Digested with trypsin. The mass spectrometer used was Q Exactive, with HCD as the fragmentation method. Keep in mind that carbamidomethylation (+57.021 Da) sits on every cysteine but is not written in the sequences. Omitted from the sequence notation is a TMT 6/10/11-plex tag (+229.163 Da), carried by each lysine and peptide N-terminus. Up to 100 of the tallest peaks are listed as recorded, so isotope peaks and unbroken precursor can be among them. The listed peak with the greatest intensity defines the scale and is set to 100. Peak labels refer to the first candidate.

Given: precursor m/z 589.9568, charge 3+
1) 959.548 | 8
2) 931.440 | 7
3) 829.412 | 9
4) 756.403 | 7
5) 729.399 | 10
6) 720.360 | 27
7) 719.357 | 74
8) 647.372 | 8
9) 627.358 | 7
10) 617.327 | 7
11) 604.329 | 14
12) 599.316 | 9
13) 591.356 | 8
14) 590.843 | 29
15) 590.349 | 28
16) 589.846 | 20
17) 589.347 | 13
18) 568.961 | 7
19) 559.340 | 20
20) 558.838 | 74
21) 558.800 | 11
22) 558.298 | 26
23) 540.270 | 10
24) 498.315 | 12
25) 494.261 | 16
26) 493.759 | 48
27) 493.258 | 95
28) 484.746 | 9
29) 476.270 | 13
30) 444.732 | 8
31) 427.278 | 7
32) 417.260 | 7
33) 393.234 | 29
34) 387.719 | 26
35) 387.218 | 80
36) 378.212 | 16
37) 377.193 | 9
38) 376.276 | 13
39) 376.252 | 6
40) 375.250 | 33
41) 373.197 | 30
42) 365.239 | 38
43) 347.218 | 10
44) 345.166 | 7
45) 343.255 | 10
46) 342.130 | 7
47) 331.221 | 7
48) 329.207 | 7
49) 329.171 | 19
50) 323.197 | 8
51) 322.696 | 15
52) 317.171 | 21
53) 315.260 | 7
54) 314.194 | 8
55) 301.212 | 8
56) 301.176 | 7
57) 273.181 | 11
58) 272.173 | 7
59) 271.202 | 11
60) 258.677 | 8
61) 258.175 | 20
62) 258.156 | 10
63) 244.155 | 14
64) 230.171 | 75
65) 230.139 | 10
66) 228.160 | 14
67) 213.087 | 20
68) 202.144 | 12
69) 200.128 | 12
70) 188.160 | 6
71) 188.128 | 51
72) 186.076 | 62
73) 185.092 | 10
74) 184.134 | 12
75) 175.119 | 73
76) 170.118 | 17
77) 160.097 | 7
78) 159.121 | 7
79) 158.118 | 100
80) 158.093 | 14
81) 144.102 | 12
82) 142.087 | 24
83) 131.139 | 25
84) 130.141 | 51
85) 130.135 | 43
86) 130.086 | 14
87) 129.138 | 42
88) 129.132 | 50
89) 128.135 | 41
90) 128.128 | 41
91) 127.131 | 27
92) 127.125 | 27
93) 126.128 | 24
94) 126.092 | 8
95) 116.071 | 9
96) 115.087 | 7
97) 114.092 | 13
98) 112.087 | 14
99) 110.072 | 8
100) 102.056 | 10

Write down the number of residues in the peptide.
Its length is 12 residues.

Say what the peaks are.
175.119 y1 +R; 331.221 y2 +R; 258.175 y4++ +AL; 322.696 y5++ +E; 387.218 y6++ +E; 444.732 y7++ +D; 493.258 y8++ +P; 393.234 b1 +Y; 540.270 b2 +M(ox); 158.093 y1-NH3; 314.194 y2-NH3; 427.278 y3-NH3; 498.315 y4-NH3; 627.358 y5-NH3; 756.403 y6-NH3; 378.212 y6-H2O++; 484.746 y8-NH3++; 476.270 b2-CH4SO; 604.329 b3-CH4SO; 719.357 b4-CH4SO; 931.440 b6-CH4SO; 365.239 a1; 342.130 int(PDE); 102.056 imm E; 112.087 imm R-NH3; 230.171 cleaved tag; 126.128 reporter; 127.125 reporter; 127.131 reporter; 128.128 reporter; 128.135 reporter; 129.132 reporter; 129.138 reporter; 130.135 reporter; 130.141 reporter; 131.139 reporter; 258.677 y4++ isotope; 323.197 y5++ isotope; 387.719 y6++ isotope; 493.759 y8++ isotope; 494.261 y8++ 2nd isotope; 720.360 b4-CH4SO isotope

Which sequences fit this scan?
#1 YM(ox)QDPDEEALRR (confidence 99%)

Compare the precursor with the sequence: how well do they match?
We calculate m/z 589.9560, so the error is +1.4 ppm.